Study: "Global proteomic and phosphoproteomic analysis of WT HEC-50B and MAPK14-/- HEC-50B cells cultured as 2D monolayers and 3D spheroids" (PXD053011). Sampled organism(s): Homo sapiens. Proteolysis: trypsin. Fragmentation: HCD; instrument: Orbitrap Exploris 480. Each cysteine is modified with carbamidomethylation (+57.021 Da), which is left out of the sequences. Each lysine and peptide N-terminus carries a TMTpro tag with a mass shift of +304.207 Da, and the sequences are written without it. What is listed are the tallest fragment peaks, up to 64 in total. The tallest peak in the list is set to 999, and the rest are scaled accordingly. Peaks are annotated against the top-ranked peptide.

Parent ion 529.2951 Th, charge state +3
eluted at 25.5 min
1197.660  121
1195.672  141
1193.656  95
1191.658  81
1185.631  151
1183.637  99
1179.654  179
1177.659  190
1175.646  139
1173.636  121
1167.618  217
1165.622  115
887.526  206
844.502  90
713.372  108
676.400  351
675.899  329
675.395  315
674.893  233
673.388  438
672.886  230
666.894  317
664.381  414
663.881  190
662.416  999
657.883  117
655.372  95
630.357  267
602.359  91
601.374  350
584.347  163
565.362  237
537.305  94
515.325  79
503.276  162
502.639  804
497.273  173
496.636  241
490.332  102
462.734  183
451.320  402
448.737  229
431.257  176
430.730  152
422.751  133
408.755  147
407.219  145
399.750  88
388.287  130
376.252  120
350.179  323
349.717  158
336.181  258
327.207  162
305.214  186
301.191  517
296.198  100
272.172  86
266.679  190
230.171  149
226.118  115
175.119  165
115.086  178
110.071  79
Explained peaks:
662.416,y3
301.191,b3-98^2+
451.320,y1
601.374,b3-98
350.179,b3^2+
496.636,precursor-98^3+
565.362,y2
887.526,y5
266.679,b2^2+
305.214,tag ion
462.734,b5^2+
349.717,b4-98^2+
376.252,b1
515.325,b2-17
Top hit: ARS(ph)PQPNK
Conf.: 99%
Close rivals: -
Modifications: phosphorylation on S3
Monoisotopic mass: 1584.8634 Da
Precursor mass error: +0.0 ppm
Intensity explained: 31%
Protein match: Serine/arginine repetitive matrix protein 1 (SRRM1, Q8IYB3)
Organism: Homo sapiens
Peptide ends: one end was not made by the enzyme
Stretches of unproven order: P4-Q5